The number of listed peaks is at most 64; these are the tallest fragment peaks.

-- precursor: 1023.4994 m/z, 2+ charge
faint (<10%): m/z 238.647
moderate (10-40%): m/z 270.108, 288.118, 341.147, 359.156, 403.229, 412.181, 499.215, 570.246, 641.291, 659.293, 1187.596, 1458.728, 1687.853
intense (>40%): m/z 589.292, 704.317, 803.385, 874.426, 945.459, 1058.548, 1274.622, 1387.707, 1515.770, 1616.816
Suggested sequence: ASEAATGALSEIAAVDGEGGAAK
Chance of being right: 0.99
Modified residues: none | Chemical formula: C84H140N24O35 | Monoisotopic mass: 2044.9913 Da | Precursor mass error: -3.4 ppm | Explained intensity: 97% | Cleavages seen: 15 of 22 | Protein match: ADP-ribosylglycohydrolase (CHLRE_11g477950v5, A0A2K3D8I0) | Measured neutral mass: 2044.984 Da | Order taken from the database: A1-E3, G17-E18, G19-K23
Marked peaks: 270.108 (b3-H2O); 288.118 (b3); 341.147 (b4-H2O); 359.156 (b4); 403.229 (y5); 412.181 (b5-H2O); 570.246 (b7-H2O); 589.292 (y7); 641.291 (b8-H2O); 659.293 (b8); 704.317 (y8); 803.385 (y9); 874.426 (y10); 945.459 (y11); 1058.548 (y12); 1187.596 (y13); 1274.622 (y14); 1387.707 (y15); 1458.728 (y16); 1515.770 (y17); 1616.816 (y18); 1687.853 (y19)

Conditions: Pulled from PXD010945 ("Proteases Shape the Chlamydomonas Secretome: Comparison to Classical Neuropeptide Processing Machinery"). The sample material stems from Chlamydomonas reinhardtii. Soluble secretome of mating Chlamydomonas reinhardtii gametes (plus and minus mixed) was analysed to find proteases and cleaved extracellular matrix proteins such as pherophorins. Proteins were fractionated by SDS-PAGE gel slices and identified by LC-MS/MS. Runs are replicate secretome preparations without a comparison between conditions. The proteins underwent trypsin digestion. Acquisition instrument: Orbitrap Fusion.